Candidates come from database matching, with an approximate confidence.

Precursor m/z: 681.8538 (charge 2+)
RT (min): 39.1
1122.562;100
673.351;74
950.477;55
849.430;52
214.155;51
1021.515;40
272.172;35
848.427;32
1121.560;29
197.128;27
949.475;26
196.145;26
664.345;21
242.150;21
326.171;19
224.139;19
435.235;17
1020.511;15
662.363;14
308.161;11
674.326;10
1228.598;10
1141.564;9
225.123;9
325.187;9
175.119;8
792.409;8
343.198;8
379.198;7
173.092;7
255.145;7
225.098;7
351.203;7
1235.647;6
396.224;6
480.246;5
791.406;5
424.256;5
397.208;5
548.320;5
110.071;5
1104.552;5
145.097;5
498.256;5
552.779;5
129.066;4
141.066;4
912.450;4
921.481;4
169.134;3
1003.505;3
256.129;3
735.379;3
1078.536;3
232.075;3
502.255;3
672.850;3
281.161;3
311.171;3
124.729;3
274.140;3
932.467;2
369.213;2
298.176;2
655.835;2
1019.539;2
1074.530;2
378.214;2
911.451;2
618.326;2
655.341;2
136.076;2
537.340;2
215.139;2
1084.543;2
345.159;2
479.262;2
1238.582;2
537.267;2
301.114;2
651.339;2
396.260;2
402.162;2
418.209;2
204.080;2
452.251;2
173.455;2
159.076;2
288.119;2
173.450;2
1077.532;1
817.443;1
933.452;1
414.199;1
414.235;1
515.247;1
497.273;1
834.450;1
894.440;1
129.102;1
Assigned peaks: 214.155 a2 | 272.172 y2 | 848.427 y7 | 1121.560 y10 | 197.128 int. LT-H2O | 949.475 y8 | 242.150 b2 | 326.171 b3-NH3 | 224.139 b2-H2O | 435.235 y3 | 1020.511 y9 | 662.363 y5 | 225.123 b2-NH3 | 325.187 b3-H2O | 175.119 y1 | 343.198 b3 | 173.092 int. TA | 255.145 y2-NH3 | 396.224 b4-H2O | 791.406 y6 | 397.208 b4-NH3 | 548.320 y4 | 145.097 int. TA-CO | 498.256 b5-NH3 | 141.066 int. TG-H2O | 256.129 int. TAT-H2O | 672.850 prec-H2O^2 | 274.140 int. TAT | 911.451 b9-NH3 | 136.076 Y immonium | 215.139 int. LT | 301.114 int. GEN | 402.162 int. TGEN | 418.209 y3-NH3 | 159.076 int. TG | 288.119 int. TGE | 414.199 int. GENL | 414.235 b4 | 497.273 b5-H2O
Candidate sequences:
1. QLTATGENLYPR, 0.99
Theoretical neutral mass: 1361.6939 Da
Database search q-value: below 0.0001
Protein match: Protein TolB (SMUL_0692, A0AA86AJS5)
Residues: 366-377
Protein's organism: Sulfurospirillum multivorans
Observed mass: 1361.693 Da

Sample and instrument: The study's record names Sulfurospirillum multivorans and Sulfurospirillum cavolei NBRC 109482. The digest was prepared with trypsin. Instrument and fragmentation method: Orbitrap Fusion, HCD.